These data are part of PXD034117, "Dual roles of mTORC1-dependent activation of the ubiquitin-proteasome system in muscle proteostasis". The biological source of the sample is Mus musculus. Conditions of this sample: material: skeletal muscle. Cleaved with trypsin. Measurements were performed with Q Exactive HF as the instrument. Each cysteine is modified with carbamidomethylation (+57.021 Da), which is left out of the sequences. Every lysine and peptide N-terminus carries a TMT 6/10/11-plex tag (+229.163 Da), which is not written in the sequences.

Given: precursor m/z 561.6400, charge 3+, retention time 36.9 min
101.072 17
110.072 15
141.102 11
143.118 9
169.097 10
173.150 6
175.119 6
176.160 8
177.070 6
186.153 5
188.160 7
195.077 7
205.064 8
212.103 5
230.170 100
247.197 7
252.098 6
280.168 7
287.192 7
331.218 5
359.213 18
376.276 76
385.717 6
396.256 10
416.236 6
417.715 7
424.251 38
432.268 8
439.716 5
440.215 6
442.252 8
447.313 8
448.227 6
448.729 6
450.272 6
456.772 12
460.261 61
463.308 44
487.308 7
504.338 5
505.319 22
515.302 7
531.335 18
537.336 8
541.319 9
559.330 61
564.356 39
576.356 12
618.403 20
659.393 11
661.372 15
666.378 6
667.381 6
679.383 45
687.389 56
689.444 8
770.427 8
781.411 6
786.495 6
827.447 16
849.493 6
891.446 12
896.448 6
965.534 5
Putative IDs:
1) ETVQM(ox)GLDTSK (99%)
Elemental formula: C65[13C]8H125N15[15N]2O25S
Bond coverage: 10 of 10
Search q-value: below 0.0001
Protein match: Perilipin-4 (Plin4, O88492)
Location: 972-982
Taxon: Mus musculus
Residues whose order the peaks leave open: none
Matched peaks: y1 = 376.276 | y2 = 463.308 | y3 = 564.356 | y4 = 679.383 | y6 = 849.493 | b1 = 359.213 | b2 = 460.261 | b3 = 559.330 | b4 = 687.389 | b6 = 891.446 | y4-18 = 661.372 | b2-18 = 442.252 | b3-18 = 541.319 | b5-64 = 770.427 | b6-64 = 827.447 | a1 = 331.218 | a2 = 432.268 | a3 = 531.335 | a4 = 659.393 | M(ox)G-28 internal = 177.070 | M(ox)G internal = 205.064 | immonium Q = 101.072 | tag ion = 230.170